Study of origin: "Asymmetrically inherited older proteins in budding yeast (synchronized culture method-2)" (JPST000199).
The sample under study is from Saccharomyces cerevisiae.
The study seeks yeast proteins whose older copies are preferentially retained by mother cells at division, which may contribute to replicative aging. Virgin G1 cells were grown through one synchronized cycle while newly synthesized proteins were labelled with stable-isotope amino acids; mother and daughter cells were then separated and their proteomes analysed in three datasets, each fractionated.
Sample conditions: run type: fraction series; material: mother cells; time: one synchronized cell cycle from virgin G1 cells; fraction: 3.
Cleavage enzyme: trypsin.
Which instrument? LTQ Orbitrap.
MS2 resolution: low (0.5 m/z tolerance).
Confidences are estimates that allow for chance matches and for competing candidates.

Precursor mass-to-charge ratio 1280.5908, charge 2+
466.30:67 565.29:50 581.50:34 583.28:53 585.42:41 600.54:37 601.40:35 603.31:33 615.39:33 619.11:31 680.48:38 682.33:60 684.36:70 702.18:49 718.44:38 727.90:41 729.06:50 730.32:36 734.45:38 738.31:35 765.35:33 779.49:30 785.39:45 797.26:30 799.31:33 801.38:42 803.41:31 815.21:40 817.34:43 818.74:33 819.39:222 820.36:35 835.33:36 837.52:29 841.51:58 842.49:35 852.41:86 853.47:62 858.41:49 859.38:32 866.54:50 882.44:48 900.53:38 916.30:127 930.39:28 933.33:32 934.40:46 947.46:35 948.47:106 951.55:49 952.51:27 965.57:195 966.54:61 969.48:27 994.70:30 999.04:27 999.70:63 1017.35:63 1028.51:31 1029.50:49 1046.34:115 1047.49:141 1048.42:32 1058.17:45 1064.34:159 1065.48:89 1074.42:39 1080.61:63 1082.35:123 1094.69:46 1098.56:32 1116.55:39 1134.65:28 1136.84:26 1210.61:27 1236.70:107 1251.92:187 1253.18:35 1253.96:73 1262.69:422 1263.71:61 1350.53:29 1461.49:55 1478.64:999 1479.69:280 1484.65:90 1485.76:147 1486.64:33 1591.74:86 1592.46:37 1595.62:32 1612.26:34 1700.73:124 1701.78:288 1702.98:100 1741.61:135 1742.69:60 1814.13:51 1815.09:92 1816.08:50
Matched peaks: y14 at 1478.64, y14 M+1 at 1479.69, y8 at 819.39, a14 at 1485.76, y10 at 1047.49, b10 at 1082.35, b12 at 1236.70, y9 at 948.47, y15 at 1591.74, y10-H2O at 1029.50, y8-H2O at 801.38, y8 M+1 at 820.36, b7 at 765.35, y10 M+1 at 1048.42, b13 at 1350.53, y9-H2O at 930.39, b9 at 969.48, y11 at 1210.61
Shortlist:
  STVSNEFGFIPGNYVEPENGSTSK	0.90
Modified residues: none
Chemical formula: C112H166N28O41
Precursor mass error: -3.7 ppm
Share of listed intensity explained: 33%
Bond coverage: 8 of 23
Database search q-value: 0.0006
Protein: Actin cytoskeleton-regulatory complex protein SLA1 (SLA1, P32790)
Protein positions: 113-136